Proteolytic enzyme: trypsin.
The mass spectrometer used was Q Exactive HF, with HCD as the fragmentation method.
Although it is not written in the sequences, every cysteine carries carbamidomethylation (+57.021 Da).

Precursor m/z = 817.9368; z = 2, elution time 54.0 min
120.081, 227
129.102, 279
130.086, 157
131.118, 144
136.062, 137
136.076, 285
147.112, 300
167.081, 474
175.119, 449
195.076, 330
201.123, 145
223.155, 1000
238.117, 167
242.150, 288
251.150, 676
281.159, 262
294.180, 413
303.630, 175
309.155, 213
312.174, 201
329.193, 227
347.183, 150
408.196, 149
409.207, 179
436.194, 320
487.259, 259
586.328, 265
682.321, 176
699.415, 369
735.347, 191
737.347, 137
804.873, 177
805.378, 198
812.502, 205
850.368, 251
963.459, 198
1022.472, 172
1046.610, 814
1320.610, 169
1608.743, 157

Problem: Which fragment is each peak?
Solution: 175.119 is y1 +R | 329.193 is y3 +PG | 487.259 is y5 +GT | 586.328 is y6 +V | 699.415 is y7 +I | 812.502 is y8 +I | 1046.610 is y10 +PH | 242.150 is b2 +LQ

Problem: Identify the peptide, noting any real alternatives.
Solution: {"LQM(ox)EAPHIIVGTPGR": 0.99}

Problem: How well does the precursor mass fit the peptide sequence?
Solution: Expected m/z 817.9378; deviation -1.2 ppm.

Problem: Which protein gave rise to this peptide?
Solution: Eukaryotic initiation factor 4A-I (EIF4A1, P60842, Homo sapiens), residues 147 to 161.

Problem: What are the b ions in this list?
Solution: b2.

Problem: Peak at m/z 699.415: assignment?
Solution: m/z 699.415 represents y7, namely the last 7 residues (IVGTPGR), charge 1+.